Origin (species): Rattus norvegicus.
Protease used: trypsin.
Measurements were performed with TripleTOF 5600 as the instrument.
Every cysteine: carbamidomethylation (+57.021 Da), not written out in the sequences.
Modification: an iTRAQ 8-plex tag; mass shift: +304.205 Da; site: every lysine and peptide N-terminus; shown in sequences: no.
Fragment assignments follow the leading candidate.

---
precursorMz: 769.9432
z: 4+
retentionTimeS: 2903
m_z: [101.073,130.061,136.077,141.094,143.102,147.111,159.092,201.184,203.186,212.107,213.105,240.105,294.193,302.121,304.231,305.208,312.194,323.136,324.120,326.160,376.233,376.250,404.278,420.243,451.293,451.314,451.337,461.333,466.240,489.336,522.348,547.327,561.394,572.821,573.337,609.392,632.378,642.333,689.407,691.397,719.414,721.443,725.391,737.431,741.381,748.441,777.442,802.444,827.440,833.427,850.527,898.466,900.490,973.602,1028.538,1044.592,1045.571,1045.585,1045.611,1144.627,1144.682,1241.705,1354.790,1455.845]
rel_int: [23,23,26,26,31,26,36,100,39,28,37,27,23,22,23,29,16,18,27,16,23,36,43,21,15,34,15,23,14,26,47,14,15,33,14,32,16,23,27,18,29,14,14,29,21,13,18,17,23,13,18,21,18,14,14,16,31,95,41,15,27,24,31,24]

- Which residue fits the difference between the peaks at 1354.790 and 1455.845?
  The gap amounts to 101.055; the matching residue is threonine (T) at residue mass 101.048.

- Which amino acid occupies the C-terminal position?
  Lysine, written K.

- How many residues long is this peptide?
  It contains 23 residues.

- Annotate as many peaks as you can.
  451.314 y1 +K, 522.348 y2 +A, 609.392 y3 +S, 737.431 y4 +Q, 850.527 y5 +L, 632.378 y9²⁺, 404.278 b1 +V, 1045.585 b7, 572.821 b8²⁺ +V, 1241.705 b9 +P, 1354.790 b10 +L, 1455.845 b11 +T, 802.444 y12-H2O²⁺, 719.414 b11-H2O²⁺, 305.208 tag ion

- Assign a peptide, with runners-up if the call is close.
  VALRGEDVPLTEQTVSQVLQSAK
Reliability: 0.99
Also possible: none found

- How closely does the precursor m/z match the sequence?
  Error +1.5 ppm vs. calculated m/z 769.9420.

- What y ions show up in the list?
  y1, y2, y3, y4, y5 and y9.

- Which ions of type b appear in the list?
  b1, b7, b8, b9, b10 and b11.

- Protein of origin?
  Coatomer subunit zeta (Copz1, A6KD05), residues 146 to 168.